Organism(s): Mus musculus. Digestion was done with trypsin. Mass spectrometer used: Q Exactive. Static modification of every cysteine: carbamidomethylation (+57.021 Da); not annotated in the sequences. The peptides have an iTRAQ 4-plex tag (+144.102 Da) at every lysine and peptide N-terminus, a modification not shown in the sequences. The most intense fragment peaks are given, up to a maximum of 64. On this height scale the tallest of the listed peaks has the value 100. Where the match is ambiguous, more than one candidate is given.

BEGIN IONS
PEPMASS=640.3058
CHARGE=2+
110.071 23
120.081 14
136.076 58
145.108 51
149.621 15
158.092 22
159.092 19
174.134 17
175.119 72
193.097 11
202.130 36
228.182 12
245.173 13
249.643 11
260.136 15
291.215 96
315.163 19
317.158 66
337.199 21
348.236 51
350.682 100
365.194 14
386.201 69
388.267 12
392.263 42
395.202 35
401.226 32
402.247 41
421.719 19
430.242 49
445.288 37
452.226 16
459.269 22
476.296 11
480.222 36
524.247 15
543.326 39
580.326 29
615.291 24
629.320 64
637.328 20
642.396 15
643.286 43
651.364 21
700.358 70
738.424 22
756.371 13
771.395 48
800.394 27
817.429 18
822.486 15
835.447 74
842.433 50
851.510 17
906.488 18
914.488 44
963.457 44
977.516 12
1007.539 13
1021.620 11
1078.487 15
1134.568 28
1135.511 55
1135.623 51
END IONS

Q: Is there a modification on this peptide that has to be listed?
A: None.

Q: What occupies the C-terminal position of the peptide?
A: R = arginine.

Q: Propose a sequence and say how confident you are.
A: GDYYLEGYR (secure, 99%)

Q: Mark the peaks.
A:
136.08	immonium Y
145.11	whole tag
158.09	y1-NH3+
174.13	a1+
175.12	y1+
202.13	b1+
317.16	b2+
395.20	y3+
452.23	a3+
480.22	b3+
524.25	y4+
615.29	a4+
637.33	y5+
643.29	b4+
756.37	b5+
800.39	y6+
963.46	y7+
1078.49	y8+

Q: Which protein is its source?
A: Protein-L-isoaspartate O-methyltransferase domain-containing protein 1 (Pcmtd1, P59913), residues 39 to 47.

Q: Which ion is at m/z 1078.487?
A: m/z 1078.487 is identified as y8+, representing the last 8 residues (DYYLEGYR), charge 1+.